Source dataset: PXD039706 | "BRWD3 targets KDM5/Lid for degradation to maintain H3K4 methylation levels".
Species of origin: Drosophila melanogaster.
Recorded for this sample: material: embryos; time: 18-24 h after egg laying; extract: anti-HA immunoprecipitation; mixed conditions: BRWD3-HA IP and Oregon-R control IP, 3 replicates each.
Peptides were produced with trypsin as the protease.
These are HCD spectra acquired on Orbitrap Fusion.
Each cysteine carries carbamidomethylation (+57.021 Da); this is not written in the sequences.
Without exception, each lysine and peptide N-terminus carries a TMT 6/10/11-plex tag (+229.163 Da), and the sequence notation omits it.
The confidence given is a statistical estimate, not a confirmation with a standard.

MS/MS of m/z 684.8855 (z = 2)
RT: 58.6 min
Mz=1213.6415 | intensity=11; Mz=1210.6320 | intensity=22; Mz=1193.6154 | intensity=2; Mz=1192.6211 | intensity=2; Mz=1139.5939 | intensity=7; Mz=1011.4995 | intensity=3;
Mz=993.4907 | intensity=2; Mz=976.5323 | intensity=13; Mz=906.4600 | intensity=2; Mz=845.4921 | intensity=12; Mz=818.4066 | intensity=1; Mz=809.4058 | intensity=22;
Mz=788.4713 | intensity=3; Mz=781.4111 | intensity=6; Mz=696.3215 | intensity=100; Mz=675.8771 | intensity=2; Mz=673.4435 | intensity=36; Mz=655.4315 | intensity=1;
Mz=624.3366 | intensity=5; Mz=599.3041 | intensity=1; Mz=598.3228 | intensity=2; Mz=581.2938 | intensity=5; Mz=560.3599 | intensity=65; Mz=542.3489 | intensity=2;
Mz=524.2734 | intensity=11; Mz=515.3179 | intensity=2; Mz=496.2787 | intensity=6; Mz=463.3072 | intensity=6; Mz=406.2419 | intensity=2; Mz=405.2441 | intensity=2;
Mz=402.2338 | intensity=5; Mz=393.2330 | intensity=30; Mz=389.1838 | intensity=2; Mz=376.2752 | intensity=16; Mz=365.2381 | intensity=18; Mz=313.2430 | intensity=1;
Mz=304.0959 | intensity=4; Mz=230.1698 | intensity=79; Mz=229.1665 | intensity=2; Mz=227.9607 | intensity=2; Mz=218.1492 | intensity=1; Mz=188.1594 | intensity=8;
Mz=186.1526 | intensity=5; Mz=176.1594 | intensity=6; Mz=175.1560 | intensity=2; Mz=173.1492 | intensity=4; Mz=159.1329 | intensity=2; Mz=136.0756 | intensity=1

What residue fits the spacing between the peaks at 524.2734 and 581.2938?
It works out to 57.0204, which fits glycine (G) (residue mass 57.0215).

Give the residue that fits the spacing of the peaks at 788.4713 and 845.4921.
Peak-to-peak difference 57.0208; matches glycine (G), residue mass 57.0215.

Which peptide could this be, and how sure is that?
YMGDLPSK (very strong, 99%)

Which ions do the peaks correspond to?
136.0756 -> immonium Y, 230.1698 -> intact tag, 304.0959 -> internal MGD, 365.2381 -> a1, 376.2752 -> y1, 393.2330 -> b1, 463.3072 -> y2, 496.2787 -> a2, 524.2734 -> b2, 542.3489 -> y3-H2O, 560.3599 -> y3, 581.2938 -> b3, 655.4315 -> y4-H2O, 673.4435 -> y4, 675.8771 -> parent-H2O++, 696.3215 -> b4, 781.4111 -> a5, 788.4713 -> y5, 809.4058 -> b5, 845.4921 -> y6, 906.4600 -> b6, 976.5323 -> y7, 993.4907 -> b7

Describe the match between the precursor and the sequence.
That is an error of +2.9 ppm, since the calculated m/z is 684.8835.

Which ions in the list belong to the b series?
b1, b2, b3, b4, b5, b6 and b7.

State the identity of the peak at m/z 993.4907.
Ion b7 is the peak at m/z 993.4907: the first 7 residues (YMGDLPS), charge 1+.